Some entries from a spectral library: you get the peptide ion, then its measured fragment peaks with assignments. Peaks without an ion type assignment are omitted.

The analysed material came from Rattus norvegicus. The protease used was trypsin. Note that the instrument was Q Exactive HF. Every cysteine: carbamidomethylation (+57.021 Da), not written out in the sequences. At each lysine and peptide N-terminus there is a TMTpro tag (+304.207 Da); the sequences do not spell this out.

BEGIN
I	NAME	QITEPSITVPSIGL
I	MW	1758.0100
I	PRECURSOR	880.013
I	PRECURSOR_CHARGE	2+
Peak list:
776.448 / 100.0 "b4"
486.293 / 35.6 "y5"
1156.654 / 26.3 "b8-18"
1174.665 / 21.4 "b8"
185.092 / 19.2 "int(PS)"
960.533 / 18.3 "b6"
647.405 / 17.2 "b3"
280.166 / 13.8 "int(PSI-18)"
546.358 / 13.8 "b2"
167.082 / 13.0 "int(PS-18)"
433.273 / 12.9 "b1"
758.437 / 12.2 "b4-18"
942.522 / 12.1 "b6-18"
1073.617 / 11.2 "b7"
1255.723 / 9.9 "b9-18"
298.176 / 9.1 "int(PSI)"
302.208 / 8.0 "y3"
1273.734 / 7.8 "b9"
748.453 / 7.6 "a4"
1055.606 / 6.3 "b7-18"
355.198 / 6.2 "int(PSIG)"
157.097 / 6.1 "int(PS-28)"
629.395 / 5.6 "b3-18"
173.128 / 4.7 "int(SI-28)"
1045.621 / 4.4 "a7"
201.123 / 3.9 "int(SI)"
189.123 / 3.8 "y2"
873.499 / 3.3 "b5"
171.113 / 3.0 "y2-18"
305.215 / 2.5 "tag ion"
399.224 / 2.4 "int(PSIT)"
932.538 / 2.3 "a6"
1245.738 / 2.2 "a9"
518.363 / 2.0 "a2"
197.128 / 2.0 "int(VP)"
389.241 / 1.9 "y4"
284.161 / 1.8 "int(VPS)"
END
How sure: 99%

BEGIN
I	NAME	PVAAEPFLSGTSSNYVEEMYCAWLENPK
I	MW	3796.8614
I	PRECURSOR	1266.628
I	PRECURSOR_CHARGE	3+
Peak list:
772.453 / 100.0 "b5"
548.373 / 95.0 "y2"
1825.930 / 45.1 "b15"
1129.659 / 41.7 "b8"
662.416 / 31.3 "y3"
1016.575 / 28.7 "b7"
791.459 / 27.8 "y4"
904.541 / 27.7 "y5"
643.410 / 22.0 "b4"
1216.691 / 20.4 "b9"
1090.623 / 19.0 "y6"
572.373 / 15.2 "b3"
1374.761 / 15.1 "b11"
451.320 / 14.9 "y1"
501.336 / 14.1 "b2"
1161.660 / 9.2 "y7"
1321.691 / 9.1 "y8"
1443.782 / 7.7 "b12-18"
869.506 / 7.3 "b6"
1484.755 / 6.2 "y9"
1807.920 / 5.9 "b15-18"
1924.999 / 5.8 "b16"
744.458 / 5.7 "a5"
1198.681 / 5.6 "b9-18"
305.215 / 5.6 "tag ion"
1662.868 / 5.6 "b14"
1273.712 / 5.3 "b10"
1461.792 / 4.8 "b12"
1101.665 / 4.7 "a8"
988.580 / 4.2 "a7"
418.155 / 4.1 "int(CAW)"
1644.856 / 4.0 "b14-18"
136.076 / 4.0 "imm. Y"
1906.986 / 3.8 "b16-18"
1255.704 / 3.7 "b10-18"
1356.749 / 3.7 "b11-18"
1548.826 / 3.3 "b13"
1530.813 / 3.1 "b13-18"
473.341 / 2.9 "a2"
395.139 / 2.7 "int(YCA)"
159.092 / 2.6 "imm. W"
2165.068 / 2.6 "b18-18"
259.093 / 2.6 "int(EE)"
1282.600 / 2.4 "y19-18^2+"
645.391 / 2.4 "y3-17"
1615.795 / 2.2 "y10"
358.161 / 2.1 "int(VEE)"
1304.667 / 1.9 "y8-17"
END
How sure: 99%

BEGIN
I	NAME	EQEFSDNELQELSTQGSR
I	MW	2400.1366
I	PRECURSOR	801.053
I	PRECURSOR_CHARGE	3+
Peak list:
1283.571 / 100.0 "b8"
691.358 / 95.1 "b3"
1005.496 / 80.8 "y9"
877.437 / 73.3 "y8"
838.426 / 68.7 "b4"
635.311 / 67.2 "y6"
748.395 / 61.4 "y7"
1040.486 / 41.1 "b6"
120.081 / 40.6 "imm. F"
1118.581 / 37.8 "y10"
925.459 / 32.3 "b5"
562.316 / 25.3 "b2"
1154.528 / 24.0 "b7"
988.471 / 22.6 "y9-17"
548.279 / 20.5 "y5"
434.257 / 19.8 "b1"
987.485 / 16.4 "y9-18"
319.172 / 15.6 "y3"
1396.656 / 14.4 "b9"
1265.557 / 13.4 "b8-18"
810.431 / 12.2 "a4"
859.424 / 11.9 "y8-18"
447.231 / 11.0 "y4"
258.108 / 10.8 "int(QE)"
907.447 / 10.2 "b5-18"
175.119 / 9.2 "y1"
663.364 / 9.0 "a3"
244.093 / 8.6 "int(NE)"
1022.474 / 8.1 "b6-18"
1255.577 / 7.2 "a8"
242.150 / 6.8 "int(LQ)"
317.109 / 6.7 "int(SDN)"
1247.625 / 6.4 "y11"
1653.756 / 6.1 "b11"
371.192 / 6.0 "int(ELQ)"
226.082 / 5.3 "int(NE-18)"
230.077 / 5.2 "int(DN)"
446.151 / 5.2 "int(SDNE)"
430.205 / 5.1 "y4-17"
820.416 / 5.1 "b4-18"
359.120 / 4.9 "int(DNE)"
1361.666 / 4.2 "y12"
230.113 / 4.0 "int(TQ)"
1137.506 / 3.9 "b7-17"
262.151 / 3.6 "y2"
1229.611 / 3.6 "y11-18"
1379.635 / 3.4 "b9-17"
203.066 / 3.2 "int(SD)"
185.056 / 3.2 "int(SD-18)"
1563.729 / 3.1 "y14"
240.098 / 2.9 "int(QE-18)"
158.092 / 2.9 "y1-17"
1476.698 / 2.9 "y13"
END
How sure: 99%

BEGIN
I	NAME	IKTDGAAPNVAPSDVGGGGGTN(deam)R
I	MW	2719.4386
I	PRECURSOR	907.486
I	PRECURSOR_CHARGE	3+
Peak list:
1074.481 / 100.0 "y12"
1265.770 / 86.4 "b7"
1476.865 / 52.3 "b9"
1194.733 / 44.6 "b6"
1455.682 / 43.6 "y16"
1145.517 / 38.6 "y13"
775.369 / 35.7 "y9"
1066.675 / 34.4 "b4"
1575.934 / 33.4 "b10"
1646.970 / 27.1 "b11"
2720.442 / 20.7 "p"
1813.054 / 18.3 "b13-18"
1654.773 / 16.6 "y19"
676.300 / 14.6 "y8"
1547.938 / 13.4 "a10"
1237.775 / 12.9 "a7"
1166.738 / 12.3 "a6"
175.119 / 11.5 "y1"
1244.584 / 9.2 "y14"
977.427 / 9.0 "y11"
212.103 / 8.7 "int(PN)"
311.171 / 8.1 "int(PNV)"
1448.870 / 7.7 "a9"
1526.719 / 7.0 "y17"
418.298 / 6.5 "b1"
1123.696 / 6.4 "b5"
1358.629 / 6.4 "y15"
890.396 / 5.3 "y10"
382.208 / 4.7 "int(APNV)"
850.601 / 4.6 "b2"
2303.151 / 4.5 "y22"
1362.822 / 3.6 "b8"
1057.456 / 3.5 "y12-17"
305.214 / 3.2 "tag ion"
1056.469 / 3.0 "y12-18"
619.279 / 2.8 "y7"
300.119 / 2.6 "int(PSD)"
1438.660 / 2.3 "y16-17"
END
How sure: 85%